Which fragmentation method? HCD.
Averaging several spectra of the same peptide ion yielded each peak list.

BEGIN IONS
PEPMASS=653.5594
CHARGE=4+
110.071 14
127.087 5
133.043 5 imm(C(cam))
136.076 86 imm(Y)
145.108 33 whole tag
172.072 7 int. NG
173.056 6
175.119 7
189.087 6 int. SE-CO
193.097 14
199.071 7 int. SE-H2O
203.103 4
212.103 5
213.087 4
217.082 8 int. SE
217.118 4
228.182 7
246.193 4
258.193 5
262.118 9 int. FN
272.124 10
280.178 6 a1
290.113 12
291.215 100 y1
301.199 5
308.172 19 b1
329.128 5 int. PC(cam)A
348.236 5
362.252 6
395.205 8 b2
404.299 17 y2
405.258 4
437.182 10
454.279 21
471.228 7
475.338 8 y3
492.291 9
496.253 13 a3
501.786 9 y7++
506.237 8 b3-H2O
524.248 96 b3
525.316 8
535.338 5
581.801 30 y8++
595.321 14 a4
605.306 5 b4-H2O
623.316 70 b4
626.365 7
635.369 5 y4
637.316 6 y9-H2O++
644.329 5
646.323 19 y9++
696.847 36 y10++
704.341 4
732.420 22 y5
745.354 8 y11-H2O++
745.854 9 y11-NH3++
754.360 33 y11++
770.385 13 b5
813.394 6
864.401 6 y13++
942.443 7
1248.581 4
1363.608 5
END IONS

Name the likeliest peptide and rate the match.
(itraq4)-YSEVFNGYDTEC(cam)NRPC(cam)AIK(itraq4)
Reliability: almost certain

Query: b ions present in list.
b1, b2, b3, b4 and b5.

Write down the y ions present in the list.
y1, y2, y3, y4, y5, y7, y8, y9, y10, y11 and y13.

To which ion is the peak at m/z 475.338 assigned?
You are looking at y3 at m/z 475.338, which corresponds to the last 3 residues (AIK), charge 1+.